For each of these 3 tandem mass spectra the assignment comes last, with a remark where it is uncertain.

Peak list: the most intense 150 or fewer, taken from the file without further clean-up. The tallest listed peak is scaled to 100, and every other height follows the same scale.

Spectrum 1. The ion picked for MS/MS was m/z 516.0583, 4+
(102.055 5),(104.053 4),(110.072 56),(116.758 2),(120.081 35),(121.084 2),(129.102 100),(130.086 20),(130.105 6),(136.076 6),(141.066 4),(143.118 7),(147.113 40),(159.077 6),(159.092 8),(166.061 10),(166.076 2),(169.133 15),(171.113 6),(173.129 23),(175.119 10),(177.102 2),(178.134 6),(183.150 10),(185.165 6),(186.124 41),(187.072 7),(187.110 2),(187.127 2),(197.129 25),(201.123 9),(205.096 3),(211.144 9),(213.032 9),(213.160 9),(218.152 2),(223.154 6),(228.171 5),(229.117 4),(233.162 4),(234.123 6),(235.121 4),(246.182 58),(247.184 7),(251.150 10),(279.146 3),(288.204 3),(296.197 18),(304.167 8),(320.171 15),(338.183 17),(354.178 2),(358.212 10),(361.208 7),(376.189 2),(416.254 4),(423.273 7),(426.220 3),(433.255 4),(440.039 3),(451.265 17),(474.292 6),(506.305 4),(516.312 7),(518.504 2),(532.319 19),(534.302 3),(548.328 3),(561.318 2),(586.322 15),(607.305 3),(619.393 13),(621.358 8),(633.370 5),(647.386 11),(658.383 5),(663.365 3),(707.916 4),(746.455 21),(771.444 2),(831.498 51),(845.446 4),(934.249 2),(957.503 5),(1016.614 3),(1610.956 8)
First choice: LSIHPVVLGEGKPLFIDVK
Certainty: 0.98
Alternatives: none in contention
PTMs: none
Explained intensity: 83%
Measured neutral mass: 2060.204 Da
Peak annotations: 147.113: y1 +K, 246.182: y2 +V, 361.208: y3 +D, 474.292: y4 +I, 621.358: y5 +F, 831.498: y7 +PL, 416.254: y7++, 1016.614: y9 +GK, 658.383: y12++ +LGE, 707.916: y13++ +V, 1610.956: y15 +PV, 201.123: b2 +LS, 451.265: b4 +IH, 647.386: b6 +PV, 746.455: b7 +V, 129.102: y1-H2O, 130.086: y1-NH3, 228.171: y2-H2O, 296.197: b3-H2O, 433.255: b4-H2O, 173.129: a2, 423.273: a4, 619.393: a6, 143.118: LG-CO internal, 159.077: GE-CO internal, 169.133: PV-CO internal, 171.113: LG internal, 183.150: PL-CO internal, 185.165: VL-CO internal, 186.124: GK internal, 187.072: GE internal, 197.129: PV internal, 211.144: PL internal, 213.160: VL internal, 223.154: IH-CO internal, 229.117: ID internal, 235.121: HP internal, 251.150: IH internal, 320.171: SIH-H2O internal, 338.183: SIH internal, 358.212: PLF internal, 376.189: FID internal, 586.322: PLFID internal, 102.055: Imm-E, 110.072: Imm-H, 120.081: Imm-F, 121.084: Imm-F 13C, 130.105: y1-H2O 13C, 187.127: GK internal 13C, 247.184: y2 13C

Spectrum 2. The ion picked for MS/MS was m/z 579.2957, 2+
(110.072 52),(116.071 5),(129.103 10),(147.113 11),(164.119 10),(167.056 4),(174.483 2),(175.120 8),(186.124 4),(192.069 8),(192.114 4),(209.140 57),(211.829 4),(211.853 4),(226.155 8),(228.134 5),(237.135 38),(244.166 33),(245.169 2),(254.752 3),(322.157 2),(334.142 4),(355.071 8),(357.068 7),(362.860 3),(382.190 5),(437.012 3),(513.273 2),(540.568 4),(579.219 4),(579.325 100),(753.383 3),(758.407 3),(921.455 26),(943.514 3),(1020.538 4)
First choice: unassigned
Measured neutral mass: 1156.577 Da

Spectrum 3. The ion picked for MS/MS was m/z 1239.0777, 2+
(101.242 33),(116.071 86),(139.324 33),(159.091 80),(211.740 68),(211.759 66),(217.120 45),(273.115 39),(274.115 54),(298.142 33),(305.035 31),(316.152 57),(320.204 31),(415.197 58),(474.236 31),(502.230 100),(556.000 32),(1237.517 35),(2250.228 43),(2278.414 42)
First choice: none found
Measured neutral mass: 2476.141 Da

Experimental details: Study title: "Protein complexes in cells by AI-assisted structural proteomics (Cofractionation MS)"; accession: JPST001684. The analysed material came from Bacillus subtilis subsp. subtilis str. 168. The peptides come from proteins digested with trypsin. MS instrument: Q Exactive.